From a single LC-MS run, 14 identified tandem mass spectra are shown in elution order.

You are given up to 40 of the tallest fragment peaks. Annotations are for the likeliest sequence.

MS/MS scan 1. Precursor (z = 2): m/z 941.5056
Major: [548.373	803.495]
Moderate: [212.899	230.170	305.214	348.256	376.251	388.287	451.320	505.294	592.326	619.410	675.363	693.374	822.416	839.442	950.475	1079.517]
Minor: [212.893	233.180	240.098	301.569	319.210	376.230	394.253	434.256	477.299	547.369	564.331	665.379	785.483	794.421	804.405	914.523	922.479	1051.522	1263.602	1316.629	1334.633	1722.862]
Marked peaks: 451.320 -> y1 | 548.373 -> y2 | 619.410 -> y3 | 803.495 -> y5 | 376.251 -> b1 | 505.294 -> b2 | 592.326 -> b3 | 693.374 -> b4 | 822.416 -> b5 | 950.475 -> b6 | 1079.517 -> b7 | 1263.602 -> b9 | 1334.633 -> b10 | 785.483 -> y5-H2O | 914.523 -> y6-H2O | 675.363 -> b4-H2O | 804.405 -> b5-H2O | 1316.629 -> b10-H2O | 348.256 -> a1 | 477.299 -> a2 | 564.331 -> a3 | 665.379 -> a4 | 794.421 -> a5 | 922.479 -> a6 | 1051.522 -> a7 | 305.214 -> intact tag
Sequences that fit: {"[TMTpro]-AESTEQEPSAPK[TMTpro]": "99%"}
Calculated mass: 1880.9977 Da
Error: -0.5 ppm
Measured neutral mass: 1880.997 Da

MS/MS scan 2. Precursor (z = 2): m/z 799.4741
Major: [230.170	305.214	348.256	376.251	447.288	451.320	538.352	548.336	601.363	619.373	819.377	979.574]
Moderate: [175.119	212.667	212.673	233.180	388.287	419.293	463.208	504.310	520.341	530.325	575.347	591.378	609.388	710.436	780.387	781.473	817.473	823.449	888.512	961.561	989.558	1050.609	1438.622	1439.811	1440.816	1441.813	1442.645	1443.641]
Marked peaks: 451.320 -> y1 | 538.352 -> y2 | 609.388 -> y3 | 710.436 -> y4 | 781.473 -> y5 | 979.574 -> y7 | 1050.609 -> y8 | 376.251 -> b1 | 447.288 -> b2 | 548.336 -> b3 | 619.373 -> b4 | 817.473 -> b6 | 888.512 -> b7 | 989.558 -> b8 | 591.378 -> y3-H2O | 961.561 -> y7-H2O | 530.325 -> b3-H2O | 601.363 -> b4-H2O | 348.256 -> a1 | 419.293 -> a2 | 520.341 -> a3 | 305.214 -> intact tag
Sequences that fit: {"[TMTpro]-AATAPTATASK[TMTpro]": "99%"}
Calculated mass: 1596.9332 Da
Error: +0.3 ppm
Protein match: Protein piccolo (Pclo, Q9JKS6)
Measured neutral mass: 1596.934 Da

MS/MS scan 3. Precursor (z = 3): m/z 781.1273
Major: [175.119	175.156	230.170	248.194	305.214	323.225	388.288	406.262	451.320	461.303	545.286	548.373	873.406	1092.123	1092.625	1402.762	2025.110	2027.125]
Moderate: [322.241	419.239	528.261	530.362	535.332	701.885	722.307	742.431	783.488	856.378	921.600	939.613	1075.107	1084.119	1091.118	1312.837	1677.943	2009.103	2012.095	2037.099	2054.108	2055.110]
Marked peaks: 175.119 -> y1 | 545.286 -> y4 | 873.406 -> y7 | 1402.762 -> y9 | 701.885 -> y9++ | 406.262 -> b1 | 939.613 -> b3 | 528.261 -> y4-NH3 | 856.378 -> y7-NH3 | 921.600 -> b3-H2O | 461.303 -> b3-H2O++ | 305.214 -> intact tag
Sequences that fit: {"[TMTpro]-TTK[TMTpro]PK[TMTpro]PAC[Carbamidomethyl]PLC[Carbamidomethyl]R": "90%"}
Calculated mass: 2340.3592 Da
Error: +0.4 ppm
Protein match: Protein piccolo (Pclo, Q9JKS6)
Measured neutral mass: 2340.360 Da

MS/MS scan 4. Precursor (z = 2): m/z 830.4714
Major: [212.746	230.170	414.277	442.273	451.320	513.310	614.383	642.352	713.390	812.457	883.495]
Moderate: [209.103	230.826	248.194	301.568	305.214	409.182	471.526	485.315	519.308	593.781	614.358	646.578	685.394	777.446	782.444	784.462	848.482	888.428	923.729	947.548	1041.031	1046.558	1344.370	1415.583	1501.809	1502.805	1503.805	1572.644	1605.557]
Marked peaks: 451.320 -> y1 | 614.383 -> y2 | 777.446 -> y3 | 848.482 -> y4 | 947.548 -> y5 | 442.273 -> b1 | 513.310 -> b2 | 642.352 -> b3 | 713.390 -> b4 | 812.457 -> b5 | 883.495 -> b6 | 1046.558 -> b7 | 414.277 -> a1 | 485.315 -> a2 | 614.358 -> a3 | 685.394 -> a4 | 784.462 -> a5 | 305.214 -> intact tag
Sequences that fit: {"[TMTpro]-HAEAVAYYK[TMTpro]": "99%"}
Calculated mass: 1658.9277 Da
Error: +0.3 ppm
Protein match: Small glutamine-rich tetratricopeptide repeat-containing protein alpha (Sgta, O70593)
Measured neutral mass: 1658.928 Da

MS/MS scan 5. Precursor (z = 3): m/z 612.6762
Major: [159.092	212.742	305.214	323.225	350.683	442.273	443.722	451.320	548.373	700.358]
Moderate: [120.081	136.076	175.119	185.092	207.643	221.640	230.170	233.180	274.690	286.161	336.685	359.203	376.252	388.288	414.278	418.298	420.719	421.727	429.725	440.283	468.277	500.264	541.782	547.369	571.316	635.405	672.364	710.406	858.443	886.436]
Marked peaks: 451.320 -> y1 | 548.373 -> y2 | 274.690 -> y2++ | 635.405 -> y3 | 442.273 -> b1 | 221.640 -> b1++ | 571.316 -> b2 | 286.161 -> b2++ | 700.358 -> b3 | 350.683 -> b3++ | 886.436 -> b4 | 443.722 -> b4++ | 500.264 -> b5++ | 541.782 -> b6-H2O++ | 414.278 -> a1 | 672.364 -> a3 | 858.443 -> a4 | 185.092 -> internal SP | 159.092 -> Imm-W | 305.214 -> intact tag
Sequences that fit: {"[TMTpro]-HEEWLTTSPK[TMTpro]": "99%"}
Calculated mass: 1835.0074 Da
Error: -0.4 ppm
Protein match: Calmodulin-binding transcription activator 1 (Camta1, A0A8I6G9L6)
Measured neutral mass: 1835.007 Da

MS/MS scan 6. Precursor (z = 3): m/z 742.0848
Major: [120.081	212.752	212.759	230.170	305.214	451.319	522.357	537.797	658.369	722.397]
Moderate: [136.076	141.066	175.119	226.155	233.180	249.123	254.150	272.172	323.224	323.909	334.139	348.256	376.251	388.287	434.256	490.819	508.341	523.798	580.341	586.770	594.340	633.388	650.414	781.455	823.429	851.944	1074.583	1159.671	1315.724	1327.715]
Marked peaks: 451.319 -> y1 | 522.357 -> y2 | 650.414 -> y3 | 781.455 -> y4 | 434.256 -> b1 | 1074.583 -> b6 | 537.797 -> b6++ | 594.340 -> b7++ | 1315.724 -> b8 | 658.369 -> b8++ | 722.397 -> b9++ | 851.944 -> b11++ | 633.388 -> y3-NH3 | 305.214 -> intact tag
Sequences that fit: {"[TMTpro]-ERLEQNLQQMQAK[TMTpro]": "99%"}
Calculated mass: 2223.2291 Da
Error: +1.6 ppm
Protein match: Nucleoprotein TPR (Tpr, F1MA98)
Measured neutral mass: 2223.233 Da

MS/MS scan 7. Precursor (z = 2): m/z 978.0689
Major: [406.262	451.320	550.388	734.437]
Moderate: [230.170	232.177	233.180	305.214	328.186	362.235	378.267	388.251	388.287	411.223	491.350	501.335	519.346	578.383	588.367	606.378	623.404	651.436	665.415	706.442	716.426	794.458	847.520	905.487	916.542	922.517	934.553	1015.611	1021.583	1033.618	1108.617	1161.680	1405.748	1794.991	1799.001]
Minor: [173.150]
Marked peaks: 451.320 -> y1 | 550.388 -> y2 | 665.415 -> y3 | 794.458 -> y4 | 922.517 -> y5 | 1021.583 -> y6 | 1108.617 -> y7 | 406.262 -> b1 | 519.346 -> b2 | 606.378 -> b3 | 734.437 -> b4 | 847.520 -> b5 | 934.553 -> b6 | 1033.618 -> b7 | 1161.680 -> b8 | 1405.748 -> b10 | 905.487 -> y5-NH3 | 501.335 -> b2-H2O | 588.367 -> b3-H2O | 716.426 -> b4-H2O | 916.542 -> b6-H2O | 1015.611 -> b7-H2O | 378.267 -> a1 | 491.350 -> a2 | 578.383 -> a3 | 706.442 -> a4 | 305.214 -> intact tag
Sequences that fit: {"[TMTpro]-TLSQLSVQEDVK[TMTpro]": "99%"}
Calculated mass: 1954.1232 Da
Error: +0.0 ppm
Protein match: Activin receptor type-1B (Acvr1b, P80202)
Measured neutral mass: 1954.123 Da

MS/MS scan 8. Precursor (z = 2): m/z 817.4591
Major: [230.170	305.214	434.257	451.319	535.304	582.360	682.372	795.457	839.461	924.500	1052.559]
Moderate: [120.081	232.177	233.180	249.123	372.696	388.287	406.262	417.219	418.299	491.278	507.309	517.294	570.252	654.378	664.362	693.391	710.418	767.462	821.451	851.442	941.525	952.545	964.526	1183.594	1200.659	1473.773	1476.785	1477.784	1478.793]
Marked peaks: 451.319 -> y1 | 582.360 -> y2 | 710.418 -> y3 | 839.461 -> y4 | 952.545 -> y5 | 1200.659 -> y7 | 434.257 -> b1 | 535.304 -> b2 | 682.372 -> b3 | 795.457 -> b4 | 924.500 -> b5 | 1052.559 -> b6 | 1183.594 -> b7 | 693.391 -> y3-NH3 | 821.451 -> y4-H2O | 517.294 -> b2-H2O | 664.362 -> b3-H2O | 406.262 -> a1 | 507.309 -> a2 | 654.378 -> a3 | 767.462 -> a4 | 249.123 -> internal TF | 120.081 -> Imm-F | 305.214 -> intact tag
Sequences that fit: {"[TMTpro]-ETFIEQMK[TMTpro]": "99%"}
Calculated mass: 1632.9042 Da
Error: -0.4 ppm
Measured neutral mass: 1632.904 Da

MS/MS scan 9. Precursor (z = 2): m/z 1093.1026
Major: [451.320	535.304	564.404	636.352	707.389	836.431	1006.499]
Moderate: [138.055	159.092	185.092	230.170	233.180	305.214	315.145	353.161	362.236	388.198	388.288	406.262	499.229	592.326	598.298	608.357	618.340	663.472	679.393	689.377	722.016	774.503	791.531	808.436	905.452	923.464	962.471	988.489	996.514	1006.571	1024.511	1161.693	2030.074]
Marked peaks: 451.320 -> y1 | 564.404 -> y2 | 663.472 -> y3 | 791.531 -> y4 | 1161.693 -> y7 | 406.262 -> b1 | 535.304 -> b2 | 636.352 -> b3 | 707.389 -> b4 | 836.431 -> b5 | 923.464 -> b6 | 1024.511 -> b7 | 774.503 -> y4-NH3 | 618.340 -> b3-H2O | 689.377 -> b4-H2O | 905.452 -> b6-H2O | 1006.499 -> b7-H2O | 608.357 -> a3 | 679.393 -> a4 | 808.436 -> a5 | 996.514 -> a7 | 185.092 -> internal PS | 315.145 -> internal WQ | 499.229 -> internal PSWQ | 598.298 -> internal PSWQV | 159.092 -> Imm-W | 305.214 -> intact tag
Sequences that fit: {"[TMTpro]-TETAESTPSWQVLK[TMTpro]": "99%"}
Calculated mass: 2184.1923 Da
Error: -0.8 ppm
Measured neutral mass: 2184.191 Da

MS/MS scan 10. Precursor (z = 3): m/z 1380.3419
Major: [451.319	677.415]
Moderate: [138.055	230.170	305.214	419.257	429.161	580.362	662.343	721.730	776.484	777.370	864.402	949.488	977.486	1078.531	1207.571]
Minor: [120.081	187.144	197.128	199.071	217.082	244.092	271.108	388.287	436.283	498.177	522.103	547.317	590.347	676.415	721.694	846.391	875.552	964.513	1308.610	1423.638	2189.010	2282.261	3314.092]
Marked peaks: 451.319 -> y1 | 580.362 -> y2 | 677.415 -> y3 | 776.484 -> y4 | 875.552 -> y5 | 419.257 -> b1 | 547.317 -> b2 | 662.343 -> b3 | 777.370 -> b4 | 864.402 -> b5 | 977.486 -> b6 | 1078.531 -> b7 | 1207.571 -> b8 | 1423.638 -> b10 | 949.488 -> y15-H2O++ | 846.391 -> b5-H2O | 197.128 -> internal VP | 199.071 -> internal TD-H2O | 217.082 -> internal TD | 244.092 -> internal QD | 120.081 -> Imm-F | 305.214 -> intact tag
Sequences that fit: {"[TMTpro]-NQDDSLTETDTLEITDQDM[Oxidation]FGDASTSLVVPEK[TMTpro]": "90%"}
Calculated mass: 4137.9921 Da
Error: +2.9 ppm
Protein match: Phosphofurin acidic cluster sorting protein 1 (Pacs1, O88588)
Measured neutral mass: 4138.004 Da

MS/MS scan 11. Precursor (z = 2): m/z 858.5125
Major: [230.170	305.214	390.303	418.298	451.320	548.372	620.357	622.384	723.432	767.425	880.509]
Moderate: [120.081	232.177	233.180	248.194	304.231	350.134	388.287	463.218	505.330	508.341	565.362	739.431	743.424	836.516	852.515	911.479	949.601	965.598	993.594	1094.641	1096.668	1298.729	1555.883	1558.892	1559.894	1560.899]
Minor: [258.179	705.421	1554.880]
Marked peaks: 451.320 -> y1 | 508.341 -> y2 | 565.362 -> y3 | 622.384 -> y4 | 723.432 -> y5 | 836.516 -> y6 | 949.601 -> y7 | 1096.668 -> y8 | 1298.729 -> y10 | 418.298 -> b1 | 505.330 -> b2 | 620.357 -> b3 | 767.425 -> b4 | 880.509 -> b5 | 993.594 -> b6 | 1094.641 -> b7 | 705.421 -> y5-H2O | 390.303 -> a1 | 739.431 -> a4 | 852.515 -> a5 | 965.598 -> a6 | 350.134 -> internal SDF | 463.218 -> internal SDFL | 120.081 -> Imm-F | 305.214 -> intact tag
Sequences that fit: {"[TMTpro]-LSDFLITGGGK[TMTpro]": "99%"}
Calculated mass: 1715.0115 Da
Error: -0.6 ppm
Measured neutral mass: 1715.010 Da

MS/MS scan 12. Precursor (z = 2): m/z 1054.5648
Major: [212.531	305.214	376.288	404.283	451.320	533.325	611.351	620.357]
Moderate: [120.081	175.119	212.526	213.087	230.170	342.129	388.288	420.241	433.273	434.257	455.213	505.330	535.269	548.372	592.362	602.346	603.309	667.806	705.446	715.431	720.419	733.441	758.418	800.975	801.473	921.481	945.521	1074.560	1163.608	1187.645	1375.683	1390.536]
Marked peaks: 451.320 -> y1 | 611.351 -> y2 | 758.418 -> y3 | 921.481 -> y4 | 1163.608 -> y6 | 1375.683 -> y8 | 404.283 -> b1 | 533.325 -> b2 | 620.357 -> b3 | 733.441 -> b4 | 945.521 -> b6 | 1074.560 -> b7 | 1187.645 -> b8 | 602.346 -> b3-H2O | 715.431 -> b4-H2O | 376.288 -> a1 | 505.330 -> a2 | 592.362 -> a3 | 705.446 -> a4 | 213.087 -> internal PD | 342.129 -> internal PDE | 455.213 -> internal LPDE | 120.081 -> Imm-F | 305.214 -> intact tag
Sequences that fit: {"[TMTpro]-VESLPDELYFC[Carbamidomethyl]K[TMTpro]": "99%"}
Calculated mass: 2107.1157 Da
Error: -0.3 ppm
Protein match: Volume-regulated anion channel subunit LRRC8C (Lrrc8c, Q498T9)
Measured neutral mass: 2107.115 Da

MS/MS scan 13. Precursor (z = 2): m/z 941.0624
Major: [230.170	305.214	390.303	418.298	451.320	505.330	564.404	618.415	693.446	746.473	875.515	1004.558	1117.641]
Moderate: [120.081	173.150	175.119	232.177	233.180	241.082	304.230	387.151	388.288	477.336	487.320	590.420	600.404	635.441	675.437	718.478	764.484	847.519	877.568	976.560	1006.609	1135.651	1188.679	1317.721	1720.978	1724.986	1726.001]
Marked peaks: 451.320 -> y1 | 564.404 -> y2 | 693.446 -> y3 | 764.484 -> y4 | 877.568 -> y5 | 1006.609 -> y6 | 1135.651 -> y7 | 418.298 -> b1 | 505.330 -> b2 | 618.415 -> b3 | 746.473 -> b4 | 875.515 -> b5 | 1004.558 -> b6 | 1117.641 -> b7 | 1188.679 -> b8 | 1317.721 -> b9 | 675.437 -> y3-H2O | 487.320 -> b2-H2O | 600.404 -> b3-H2O | 390.303 -> a1 | 477.336 -> a2 | 590.420 -> a3 | 718.478 -> a4 | 847.519 -> a5 | 976.560 -> a6 | 387.151 -> internal QEE | 305.214 -> intact tag
Sequences that fit: {"[TMTpro]-LSLQEELAELK[TMTpro]": "99%"}
Calculated mass: 1880.1116 Da
Error: -0.7 ppm
Protein match: Golgin subfamily A member 4 (Golga4, Q5U4E6)
Measured neutral mass: 1880.110 Da

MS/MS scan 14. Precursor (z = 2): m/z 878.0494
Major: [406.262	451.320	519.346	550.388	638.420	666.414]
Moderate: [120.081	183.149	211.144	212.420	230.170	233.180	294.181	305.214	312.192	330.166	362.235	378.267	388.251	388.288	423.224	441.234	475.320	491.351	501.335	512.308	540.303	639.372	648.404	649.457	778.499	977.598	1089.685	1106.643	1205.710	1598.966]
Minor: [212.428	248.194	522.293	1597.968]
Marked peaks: 451.320 -> y1 | 550.388 -> y2 | 649.457 -> y3 | 778.499 -> y4 | 1089.685 -> y7 | 406.262 -> b1 | 519.346 -> b2 | 666.414 -> b3 | 977.598 -> b6 | 1106.643 -> b7 | 1205.710 -> b8 | 501.335 -> b2-H2O | 648.404 -> b3-H2O | 378.267 -> a1 | 491.351 -> a2 | 638.420 -> a3 | 183.149 -> internal PL-CO | 211.144 -> internal PL | 294.181 -> internal PLT-H2O | 312.192 -> internal PLT | 330.166 -> internal TEV | 441.234 -> internal PLTE | 540.303 -> internal PLTEV | 639.372 -> internal PLTEVV | 120.081 -> Imm-F | 305.214 -> intact tag
Sequences that fit: {"[TMTpro]-TLFPLTEVVK[TMTpro]": "99%"}
Calculated mass: 1754.0839 Da
Error: +0.2 ppm
Protein match: X-ray repair cross complementing 5 (Xrcc5, A0ABK0LB79)
Measured neutral mass: 1754.084 Da

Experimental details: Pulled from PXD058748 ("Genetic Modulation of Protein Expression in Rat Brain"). The analysed material came from Rattus norvegicus. The sample: material: whole brain. Digestion enzyme: trypsin. Which instrument and fragmentation? Orbitrap Fusion and HCD.